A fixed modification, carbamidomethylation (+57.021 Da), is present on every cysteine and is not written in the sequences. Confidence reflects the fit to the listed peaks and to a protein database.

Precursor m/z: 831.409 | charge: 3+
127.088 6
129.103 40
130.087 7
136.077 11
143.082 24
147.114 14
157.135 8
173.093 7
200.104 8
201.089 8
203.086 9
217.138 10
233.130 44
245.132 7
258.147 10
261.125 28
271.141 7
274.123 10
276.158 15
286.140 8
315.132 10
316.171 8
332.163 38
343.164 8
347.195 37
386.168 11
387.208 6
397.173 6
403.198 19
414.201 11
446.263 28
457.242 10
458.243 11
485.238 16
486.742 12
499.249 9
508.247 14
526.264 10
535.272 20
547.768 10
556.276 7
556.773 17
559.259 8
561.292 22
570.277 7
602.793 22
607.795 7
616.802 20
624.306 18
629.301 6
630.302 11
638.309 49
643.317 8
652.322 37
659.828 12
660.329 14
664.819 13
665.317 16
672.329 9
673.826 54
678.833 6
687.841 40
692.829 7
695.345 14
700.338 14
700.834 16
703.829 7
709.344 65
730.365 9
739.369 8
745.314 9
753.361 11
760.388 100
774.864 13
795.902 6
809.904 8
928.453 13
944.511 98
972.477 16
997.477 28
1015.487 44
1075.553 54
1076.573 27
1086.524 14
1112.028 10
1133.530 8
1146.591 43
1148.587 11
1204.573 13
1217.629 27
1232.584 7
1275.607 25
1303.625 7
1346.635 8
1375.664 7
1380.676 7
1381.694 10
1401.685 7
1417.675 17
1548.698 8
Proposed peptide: [+43.0058]-VKADRDEASPYAAMLAAQDVAEK - 85%; or another sequence or form - 15%
Elemental formula: C105H170N30O38S
Share of listed intensity explained: 71%
Bond coverage: 15 of 22
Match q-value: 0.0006
From protein: 40S ribosomal protein S14 (LOC113500782, A0A7E5WBC0)
Protein positions: 62-84
Precursor neutral mass: 2491.205 Da
Marked peaks:
127.088,b(2)-18^2+
129.103,y(1)-18
130.087,y(1)-17
136.077,Y immonium
143.082,b(1)
147.114,y(1)
173.093,EA-28 internal
200.104,AQ internal
201.089,EA internal
203.086,AM internal
217.138,ML-28 internal
233.130,PY-28 internal
245.132,ML internal
258.147,y(2)-18
261.125,PY internal
271.141,AAQ internal
274.123,AAM internal
276.158,y(2)
286.140,DVA internal
315.132,AQD internal
316.171,AML internal
332.163,PYA internal
343.164,QDV internal
347.195,y(3)
386.168,AAQD internal
387.208,AAML internal
403.198,PYAA internal
414.201,AQDV internal
446.263,y(4)
457.242,b(4)
508.247,b(9)^2+
547.768,b(10)-18^2+
556.773,b(10)^2+
561.292,y(5)
629.301,b(11)-18^2+
638.309,b(11)^2+
664.819,b(12)-18^2+
665.317,b(12)-17^2+
672.329,y(6)-17
673.826,b(12)^2+
700.338,b(13)-18^2+
700.834,b(13)-17^2+
709.344,b(13)^2+
730.365,y(14)-18^2+
739.369,y(14)^2+
760.388,y(7)
774.864,b(14)^2+
809.904,y(16)-17^2+
928.453,b(8)
944.511,y(9)
997.477,b(9)-18
1015.487,b(9)
1075.553,y(10)
1146.591,y(11)
1217.629,y(12)
1275.607,b(11)
1346.635,b(12)
1417.675,b(13)

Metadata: Species sampled: Trichoplusia ni. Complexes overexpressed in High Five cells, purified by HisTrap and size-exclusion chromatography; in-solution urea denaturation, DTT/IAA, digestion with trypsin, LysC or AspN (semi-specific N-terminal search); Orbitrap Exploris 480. Conditions of this sample: strain: High Five cells; material: purified recombinant human UBR4/KCMF1/CALM1 complex with copurified insect proteins; extract: HisTrap affinity and size-exclusion purification. Protease: trypsin. The fragmentation method was HCD, and the measurements were made on Orbitrap Exploris 480.